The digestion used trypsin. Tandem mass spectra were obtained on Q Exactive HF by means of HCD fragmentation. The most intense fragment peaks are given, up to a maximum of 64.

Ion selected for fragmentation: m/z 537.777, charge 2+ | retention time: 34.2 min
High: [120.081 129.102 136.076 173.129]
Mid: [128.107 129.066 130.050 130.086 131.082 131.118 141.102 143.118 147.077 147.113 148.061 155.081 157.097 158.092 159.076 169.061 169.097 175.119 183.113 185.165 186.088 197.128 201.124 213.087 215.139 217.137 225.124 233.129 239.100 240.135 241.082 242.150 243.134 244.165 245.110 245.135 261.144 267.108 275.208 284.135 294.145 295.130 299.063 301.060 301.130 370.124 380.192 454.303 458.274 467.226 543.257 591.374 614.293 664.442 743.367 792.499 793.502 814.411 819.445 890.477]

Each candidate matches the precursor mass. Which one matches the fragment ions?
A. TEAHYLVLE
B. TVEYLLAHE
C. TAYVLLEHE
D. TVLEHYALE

The answer is D, TVLEHYALE. Matched b and y ions by option: 3 for A, 2 for B, 1 for C and 5 for D.

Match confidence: fairly high
Interpreted peaks:
y1-H2O	130.050
imm Y	136.076
y1	148.061
a2	173.129
b2-H2O	183.113
b2	201.124
y2-H2O	243.134
y2	261.144
internal LEH	380.192
internal LEHY	543.257
y5-H2O	614.293
b6	743.367
b7	814.411